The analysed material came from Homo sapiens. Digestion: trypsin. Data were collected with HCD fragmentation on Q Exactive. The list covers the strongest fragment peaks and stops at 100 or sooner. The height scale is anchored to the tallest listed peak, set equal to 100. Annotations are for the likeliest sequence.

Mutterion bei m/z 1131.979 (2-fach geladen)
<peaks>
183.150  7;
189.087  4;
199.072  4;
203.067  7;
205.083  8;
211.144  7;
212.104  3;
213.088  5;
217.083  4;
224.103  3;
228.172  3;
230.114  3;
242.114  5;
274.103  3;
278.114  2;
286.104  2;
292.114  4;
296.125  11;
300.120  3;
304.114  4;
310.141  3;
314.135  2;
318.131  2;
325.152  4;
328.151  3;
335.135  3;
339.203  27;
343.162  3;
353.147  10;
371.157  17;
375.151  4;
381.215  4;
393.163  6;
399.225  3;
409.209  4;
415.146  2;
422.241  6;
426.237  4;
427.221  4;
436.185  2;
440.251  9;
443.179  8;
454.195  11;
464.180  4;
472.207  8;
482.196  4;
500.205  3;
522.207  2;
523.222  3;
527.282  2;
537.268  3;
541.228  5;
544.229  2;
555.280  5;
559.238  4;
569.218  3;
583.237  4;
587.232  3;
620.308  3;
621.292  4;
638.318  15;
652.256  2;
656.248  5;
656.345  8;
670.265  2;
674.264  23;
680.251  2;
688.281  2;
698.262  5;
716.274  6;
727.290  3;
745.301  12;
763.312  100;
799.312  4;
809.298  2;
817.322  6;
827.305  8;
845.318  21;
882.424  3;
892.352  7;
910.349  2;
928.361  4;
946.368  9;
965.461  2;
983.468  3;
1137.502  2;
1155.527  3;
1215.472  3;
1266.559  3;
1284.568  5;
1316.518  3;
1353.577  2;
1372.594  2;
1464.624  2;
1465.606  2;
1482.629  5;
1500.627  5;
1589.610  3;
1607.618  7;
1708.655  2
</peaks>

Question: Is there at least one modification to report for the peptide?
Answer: None to report.

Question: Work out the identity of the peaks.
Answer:
m/z 763.312: y8
m/z 339.203: int PLQ
m/z 371.157: int EPGS
m/z 638.318: b6-H2O
m/z 745.301: y8-H2O
m/z 296.125: b3-H2O
m/z 440.251: int PLQT
m/z 443.179: int PTED
m/z 205.083: y2
m/z 472.207: int PGSET
m/z 1607.618: y16
m/z 892.352: y9
m/z 393.163: y4
m/z 242.114: int PGS
m/z 555.280: b5
m/z 1500.627: b14
m/z 1482.629: b14-H2O
m/z 199.072: b2-H2O
m/z 409.209: b4-H2O
m/z 304.114: int TSD
m/z 189.087: a2
m/z 375.151: y4-H2O
m/z 559.238: int PGSETS
m/z 427.221: b4
m/z 217.083: b2
m/z 426.237: int SPLQ
m/z 292.114: y3
m/z 328.151: int PTE
m/z 274.103: y3-H2O
m/z 300.120: int SET-H2O
m/z 1155.527: b11
m/z 310.141: int PTE-H2O
m/z 399.225: a4
m/z 224.103: int PGS-H2O
m/z 537.268: b5-H2O
m/z 587.232: int PTEDGS
m/z 1589.610: y16-H2O
m/z 983.468: b9
m/z 522.207: y5
m/z 318.131: int SET
m/z 965.461: b9-H2O
m/z 314.135: b3
m/z 1353.577: b13-H2O
m/z 1708.655: y17
m/z 527.282: a5
m/z 286.104: int TSD-H2O
m/z 1137.502: b11-H2O

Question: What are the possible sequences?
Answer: ESPLQTPTEDGSEEPGSETSDA (confidence 98%)

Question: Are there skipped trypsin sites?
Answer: None present.

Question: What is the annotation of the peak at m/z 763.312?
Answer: The ion y8 gives the peak at m/z 763.312; it corresponds to the last 8 residues (PGSETSDA), charge 1+.